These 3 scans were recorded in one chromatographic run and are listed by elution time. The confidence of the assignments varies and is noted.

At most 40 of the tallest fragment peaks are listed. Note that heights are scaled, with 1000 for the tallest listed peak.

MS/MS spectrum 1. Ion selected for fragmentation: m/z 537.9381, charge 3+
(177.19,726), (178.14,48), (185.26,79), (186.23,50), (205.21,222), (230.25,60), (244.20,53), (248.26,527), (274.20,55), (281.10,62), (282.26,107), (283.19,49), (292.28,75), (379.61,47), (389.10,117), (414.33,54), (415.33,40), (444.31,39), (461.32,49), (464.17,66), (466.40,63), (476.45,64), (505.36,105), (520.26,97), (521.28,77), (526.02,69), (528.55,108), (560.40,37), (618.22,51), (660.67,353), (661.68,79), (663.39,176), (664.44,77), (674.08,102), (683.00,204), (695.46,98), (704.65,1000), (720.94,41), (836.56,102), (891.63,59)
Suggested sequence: GFSSDARDLSAKETK (0.99)
Modifications: none | Observed mass: 1610.792 Da | Order taken from the database: G1-F2, S4-R7, S10-A11, K12-E13, T14-K15
Assigned peaks: 704.65 [y13++], 177.19 [a2+], 248.26 [y2+], 660.67 [y12++], 205.21 [b2+], 683.00 [b13++], 663.39 [y6+], 389.10 [y7++], 505.36 [y4+], 836.56 [b8+], 674.08 [b13-H2O++], 695.46 [y13-H2O++], 664.44 [y6+ 13C], 292.28 [b3+], 230.25 [y2-H2O+], 891.63 [y8+], 274.20 [b3-H2O+]

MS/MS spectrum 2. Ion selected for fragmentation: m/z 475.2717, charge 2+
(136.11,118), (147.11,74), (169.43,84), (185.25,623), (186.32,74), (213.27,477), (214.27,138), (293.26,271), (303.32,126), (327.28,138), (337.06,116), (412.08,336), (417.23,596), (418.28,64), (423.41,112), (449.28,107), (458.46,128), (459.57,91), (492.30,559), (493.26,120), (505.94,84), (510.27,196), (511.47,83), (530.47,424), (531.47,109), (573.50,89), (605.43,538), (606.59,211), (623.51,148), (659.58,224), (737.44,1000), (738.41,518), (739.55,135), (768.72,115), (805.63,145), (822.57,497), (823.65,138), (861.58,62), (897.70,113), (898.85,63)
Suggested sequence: VLNISFEK (0.80)
Observed mass: 948.529 Da
Assigned peaks: 737.44 [y6+], 185.25 [a2+], 738.41 [y6+ 13C], 213.27 [b2+], 510.27 [y4+], 623.51 [y5+], 327.28 [b3+], 423.41 [y3+ or b4-NH3+], 511.47 [y4+ 13C], 147.11 [y1+]

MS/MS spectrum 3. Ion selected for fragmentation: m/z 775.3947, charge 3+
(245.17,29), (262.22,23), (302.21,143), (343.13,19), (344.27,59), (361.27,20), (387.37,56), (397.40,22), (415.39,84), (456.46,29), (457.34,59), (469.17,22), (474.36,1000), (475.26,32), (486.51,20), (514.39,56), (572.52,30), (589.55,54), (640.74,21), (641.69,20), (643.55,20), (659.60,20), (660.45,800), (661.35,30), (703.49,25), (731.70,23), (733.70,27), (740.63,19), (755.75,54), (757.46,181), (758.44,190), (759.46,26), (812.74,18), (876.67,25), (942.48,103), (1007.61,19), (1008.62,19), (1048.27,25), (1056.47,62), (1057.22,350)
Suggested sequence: SQGNSSVALSTC(cam)QGLLGM(ox)IRTK (0.90)
Modifications: carbamidomethylation on C12 and oxidation on M18 | Observed mass: 2323.162 Da | Order taken from the database: S1-S5, S6-V7, A8-K22
Assigned peaks: 474.36 [b5+], 660.45 [b7+], 457.34 [b5-NH3+], 475.26 [b5+ 13C], 661.35 [b7+ 13C], 245.17 [a3+]

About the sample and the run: Digestion was done with trypsin. Expect fragment mass errors of up to 0.5 m/z.